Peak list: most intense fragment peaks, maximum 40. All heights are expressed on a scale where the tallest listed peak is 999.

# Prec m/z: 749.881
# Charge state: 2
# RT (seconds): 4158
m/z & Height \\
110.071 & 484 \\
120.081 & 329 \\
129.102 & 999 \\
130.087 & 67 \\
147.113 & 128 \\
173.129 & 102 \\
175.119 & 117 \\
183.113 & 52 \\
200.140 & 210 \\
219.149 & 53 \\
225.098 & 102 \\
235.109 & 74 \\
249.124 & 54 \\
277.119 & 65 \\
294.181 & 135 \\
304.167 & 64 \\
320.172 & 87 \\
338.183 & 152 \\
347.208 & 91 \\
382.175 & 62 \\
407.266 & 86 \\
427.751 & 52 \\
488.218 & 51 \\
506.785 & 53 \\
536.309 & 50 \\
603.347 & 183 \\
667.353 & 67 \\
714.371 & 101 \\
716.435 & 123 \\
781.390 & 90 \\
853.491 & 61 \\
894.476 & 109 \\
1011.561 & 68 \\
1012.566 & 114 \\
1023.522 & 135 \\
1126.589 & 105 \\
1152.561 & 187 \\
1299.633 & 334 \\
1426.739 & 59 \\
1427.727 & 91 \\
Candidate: AKFEELNMELFK (very high)
PTMs: none
Intensity explained: 62%
Backbone bonds with an ion: 11 of 11
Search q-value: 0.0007
Neutral mass: 1497.747 Da
Identified fragments: 120.081 (imm(F)), 129.102 (y1-H2O), 130.087 (y1-NH3), 147.113 (y1), 183.113 (b2-NH3), 200.140 (b2), 249.124 (internal FE-CO), 277.119 (internal FE), 294.181 (y2), 347.208 (b3), 407.266 (y3), 488.218 (internal ELNM), 536.309 (y4), 667.353 (y5), 714.371 (y11++), 781.390 (y6), 894.476 (y7), 1023.522 (y8), 1152.561 (y9), 1299.633 (y10), 1427.727 (y11)

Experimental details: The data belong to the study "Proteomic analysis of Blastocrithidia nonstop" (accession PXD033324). Conditions of this sample: organism: Blastocrithidia nonstop; strain: p57; material: cells; extract: tryptic peptides (FASP). Digestion of the proteins employed trypsin. The instrument in this experiment was LTQ Orbitrap Elite; ions were fragmented by HCD.